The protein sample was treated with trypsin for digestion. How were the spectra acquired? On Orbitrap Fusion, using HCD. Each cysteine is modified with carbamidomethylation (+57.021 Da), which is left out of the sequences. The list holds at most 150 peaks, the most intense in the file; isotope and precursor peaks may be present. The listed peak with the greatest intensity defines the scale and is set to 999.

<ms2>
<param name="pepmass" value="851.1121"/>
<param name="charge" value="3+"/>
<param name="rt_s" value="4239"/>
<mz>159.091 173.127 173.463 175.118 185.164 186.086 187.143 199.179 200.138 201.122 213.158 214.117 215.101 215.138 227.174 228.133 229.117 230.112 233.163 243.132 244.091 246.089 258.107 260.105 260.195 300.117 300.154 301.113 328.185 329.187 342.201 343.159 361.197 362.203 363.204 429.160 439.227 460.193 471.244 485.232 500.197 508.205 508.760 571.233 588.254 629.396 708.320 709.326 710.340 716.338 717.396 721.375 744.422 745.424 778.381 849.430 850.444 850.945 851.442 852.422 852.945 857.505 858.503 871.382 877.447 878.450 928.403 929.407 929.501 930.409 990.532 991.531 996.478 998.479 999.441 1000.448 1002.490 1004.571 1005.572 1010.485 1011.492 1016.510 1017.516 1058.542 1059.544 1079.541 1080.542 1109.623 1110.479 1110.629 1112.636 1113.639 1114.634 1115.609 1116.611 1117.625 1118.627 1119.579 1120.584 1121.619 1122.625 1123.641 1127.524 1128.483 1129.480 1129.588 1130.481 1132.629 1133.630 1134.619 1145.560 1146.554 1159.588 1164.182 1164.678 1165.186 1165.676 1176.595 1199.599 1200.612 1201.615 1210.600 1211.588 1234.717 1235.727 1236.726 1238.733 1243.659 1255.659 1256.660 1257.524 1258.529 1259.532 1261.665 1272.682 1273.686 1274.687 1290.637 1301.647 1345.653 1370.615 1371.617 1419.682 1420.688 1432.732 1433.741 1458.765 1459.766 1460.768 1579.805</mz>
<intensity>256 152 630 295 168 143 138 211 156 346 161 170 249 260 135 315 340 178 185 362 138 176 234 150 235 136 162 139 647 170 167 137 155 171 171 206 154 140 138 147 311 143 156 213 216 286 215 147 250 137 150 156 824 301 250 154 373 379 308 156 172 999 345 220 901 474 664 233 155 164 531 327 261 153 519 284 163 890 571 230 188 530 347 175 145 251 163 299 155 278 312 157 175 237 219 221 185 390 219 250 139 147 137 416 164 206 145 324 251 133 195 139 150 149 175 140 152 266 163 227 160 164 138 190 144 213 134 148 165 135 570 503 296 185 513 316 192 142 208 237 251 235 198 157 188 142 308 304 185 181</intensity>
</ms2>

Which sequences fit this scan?
* LGEHNINVLEGNEQFIDAANIIK (confidence 99%)

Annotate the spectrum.
187.143: y3^2, 258.107: internal-DAA, 260.195: y2, 300.154: b3, 301.113: internal-EGN, 342.201: internal-VLE, 439.227: b8^2, 629.396: y6, 710.340: b13^2, 744.422: y7, 745.424: y7 isotope, 778.381: b7, 857.505: y8, 858.503: y8 isotope, 877.447: b8, 878.450: b8 isotope, 990.532: b9, 991.531: b9 isotope, 1004.571: y9, 1005.572: y9 isotope, 1115.609: y10-NH3, 1116.611: y10-NH3 isotope, 1119.579: b10, 1120.584: b10 isotope, 1132.629: y10, 1133.630: y10 isotope, 1176.595: b11, 1210.600: y22-H2O^2, 1243.659: y11-H2O, 1261.665: y11, 1290.637: b12, 1419.682: b13, 1420.688: b13 isotope, 1432.732: y13, 1433.741: y13 isotope